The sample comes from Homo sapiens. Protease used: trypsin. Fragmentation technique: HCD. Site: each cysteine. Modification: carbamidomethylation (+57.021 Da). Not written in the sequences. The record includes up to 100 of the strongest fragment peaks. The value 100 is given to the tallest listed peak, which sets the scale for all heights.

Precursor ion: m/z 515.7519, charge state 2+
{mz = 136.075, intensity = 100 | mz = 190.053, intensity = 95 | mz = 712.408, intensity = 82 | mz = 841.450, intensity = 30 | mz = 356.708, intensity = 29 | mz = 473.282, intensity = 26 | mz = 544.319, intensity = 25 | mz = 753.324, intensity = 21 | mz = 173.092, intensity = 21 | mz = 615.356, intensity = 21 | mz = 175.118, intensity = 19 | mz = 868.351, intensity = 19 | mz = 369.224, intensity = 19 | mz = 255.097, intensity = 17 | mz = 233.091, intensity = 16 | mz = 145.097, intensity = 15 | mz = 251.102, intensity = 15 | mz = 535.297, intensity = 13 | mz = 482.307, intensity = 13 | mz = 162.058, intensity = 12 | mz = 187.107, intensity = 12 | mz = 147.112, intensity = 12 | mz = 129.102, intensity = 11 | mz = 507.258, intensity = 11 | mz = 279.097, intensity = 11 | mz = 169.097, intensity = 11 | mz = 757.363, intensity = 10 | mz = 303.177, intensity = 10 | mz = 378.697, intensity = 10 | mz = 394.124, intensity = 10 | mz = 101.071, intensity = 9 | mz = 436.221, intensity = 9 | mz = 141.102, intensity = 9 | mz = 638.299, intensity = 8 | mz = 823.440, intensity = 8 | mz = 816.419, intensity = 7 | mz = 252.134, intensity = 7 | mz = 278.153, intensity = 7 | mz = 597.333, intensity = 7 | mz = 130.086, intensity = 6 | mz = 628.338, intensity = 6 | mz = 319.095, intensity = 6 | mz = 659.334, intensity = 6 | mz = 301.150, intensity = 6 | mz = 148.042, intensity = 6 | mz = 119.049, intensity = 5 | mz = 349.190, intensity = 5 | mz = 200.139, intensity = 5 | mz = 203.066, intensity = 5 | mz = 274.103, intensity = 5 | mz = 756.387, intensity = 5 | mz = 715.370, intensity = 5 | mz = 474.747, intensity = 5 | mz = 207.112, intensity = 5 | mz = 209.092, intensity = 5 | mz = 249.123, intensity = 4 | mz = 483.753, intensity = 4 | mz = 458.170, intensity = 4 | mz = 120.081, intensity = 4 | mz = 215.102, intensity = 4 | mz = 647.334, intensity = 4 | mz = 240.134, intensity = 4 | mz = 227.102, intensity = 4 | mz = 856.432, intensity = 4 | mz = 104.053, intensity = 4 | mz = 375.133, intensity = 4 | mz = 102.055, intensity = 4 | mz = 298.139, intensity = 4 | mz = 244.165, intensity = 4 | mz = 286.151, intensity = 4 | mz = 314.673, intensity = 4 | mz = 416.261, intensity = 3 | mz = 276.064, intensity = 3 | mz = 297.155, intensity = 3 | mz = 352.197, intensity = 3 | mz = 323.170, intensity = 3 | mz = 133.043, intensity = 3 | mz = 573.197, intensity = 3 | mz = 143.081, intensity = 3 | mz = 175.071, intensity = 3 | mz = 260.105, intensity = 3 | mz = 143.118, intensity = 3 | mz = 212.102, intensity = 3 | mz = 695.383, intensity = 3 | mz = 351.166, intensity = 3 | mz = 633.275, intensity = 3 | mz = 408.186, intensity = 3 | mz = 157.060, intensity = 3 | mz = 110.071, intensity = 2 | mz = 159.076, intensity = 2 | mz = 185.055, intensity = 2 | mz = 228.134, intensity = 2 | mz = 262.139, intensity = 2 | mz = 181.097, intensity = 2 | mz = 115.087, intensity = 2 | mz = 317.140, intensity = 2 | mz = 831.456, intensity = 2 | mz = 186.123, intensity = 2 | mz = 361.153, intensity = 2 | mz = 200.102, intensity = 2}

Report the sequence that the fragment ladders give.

The 2+ precursor ion, m/z 515.7519, has neutral mass 1029.489 Da.

y ions, from the C-terminus, starting at water plus a proton (19.018):
y1 175.118: +156.100 = R
y2 303.177: +128.059 = Q
y3 416.261: +113.084 = L/I
y4 473.282: +57.021 = G
y5 544.319: +71.037 = A
y6 615.356: +71.037 = A
y7 712.408: +97.052 = P
y8 841.450: +129.042 = E
Interval from the last y ion to the full peptide (MH+): 189.05 = M(+15.99) with the terminal +42.01

b ions, from the N-terminus, starting at a proton (1.007):
b1 190.053: +189.046 = M(+15.99) with the terminal +42.01
b2 319.095: +129.042 = E

Match = [Acetyl]-M[Oxidation]EPAAGIQR, mass (calc.) = 1029.491 Da. The ladders do not distinguish L from I.

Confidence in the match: firm, 99%
Assigned peaks: b1+ at 190.053, y7+ at 712.408, y8+ at 841.450, y7++ at 356.708, y4+ at 473.282, y5+ at 544.319, y6+ at 615.356, y1+ at 175.118, b2-CH4SO+ at 255.097, a1+ at 162.058, y2+ at 303.177, immonium Q at 101.071, y8-H2O+ at 823.440, b2+ at 319.095, p-CH4SO++ at 483.753, PAA internal at 240.134, immonium M at 104.053, immonium E at 102.055, EPA internal at 298.139, y2-NH3+ at 286.151, y3+ at 416.261, PAAG internal at 297.155, y7-NH3+ at 695.383, AAG internal at 200.102